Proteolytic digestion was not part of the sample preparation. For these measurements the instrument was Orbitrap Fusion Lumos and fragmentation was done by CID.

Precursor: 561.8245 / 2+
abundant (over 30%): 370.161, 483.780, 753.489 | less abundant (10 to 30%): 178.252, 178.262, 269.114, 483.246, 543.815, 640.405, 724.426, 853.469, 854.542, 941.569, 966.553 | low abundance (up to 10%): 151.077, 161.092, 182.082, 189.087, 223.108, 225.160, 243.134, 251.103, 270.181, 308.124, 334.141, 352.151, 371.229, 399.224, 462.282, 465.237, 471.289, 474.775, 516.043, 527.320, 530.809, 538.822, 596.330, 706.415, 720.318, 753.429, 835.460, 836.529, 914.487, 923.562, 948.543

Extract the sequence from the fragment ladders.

In neutral form, the 2+ precursor at m/z 561.8245 has a mass of 1121.634 Da.

y fragments, read from the C-terminus, starting with one water and one proton (19.018):
y1 182.082: +163.064 = Y
y2 269.114: +87.032 = S
y3 370.161: +101.047 = T
y4 483.246: +113.085 = L/I
y5 596.330: +113.084 = L/I
y6 724.426: +128.096 = K
y7 853.469: +129.043 = E
y8 966.553: +113.084 = L/I
From the final y ion to the full peptide (MH+): 156.09 = a gap that may be R, or G + V (this step gives no order)

b series | from N-terminus | start H+ (1.007):
b? 270.181: +269.174 = a gap that may be L/I + R (this step gives no order)
b? 399.224: +129.043 = E
b? 527.320: +128.096 = K
b? 640.405: +113.085 = L/I
b? 753.489: +113.084 = L/I
b? 854.542: +101.053 = T
b? 941.569: +87.027 = S
Delta (MH+ - H2O - last b): 163.06 = Y

Together the steps give {156.09}LEKLLTSY, with each open stretch written as its mass. I and L are not distinguished.

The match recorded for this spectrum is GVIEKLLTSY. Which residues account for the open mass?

The gap of 156.09 is GV, calculated 156.090.
Its calculated mass is 1121.633 Da, and the precursor gives 1121.634.

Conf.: 99%
Annotated peaks: b7 (753.489); y3 (370.161); y8++ (483.780); b8 (854.542); y7 (853.469); y2 (269.114); y8 (966.553); b9 (941.569); y6 (724.426); b6 (640.405); y4 (483.246); y5 (596.330); y1 (182.082); b4 (399.224); internal TS (189.087); b5 (527.320); y3-H2O (352.151); y8-H2O++ (474.775); b3 (270.181); b9-H2O++ (462.282); internal IE (243.134); b9++ (471.289); a4 (371.229); b9-H2O (923.562); y4-H2O (465.237); b8-H2O (836.529); internal TS-CO (161.092); y7-H2O (835.460); y8-H2O (948.543); y2-H2O (251.103); y6-H2O (706.415)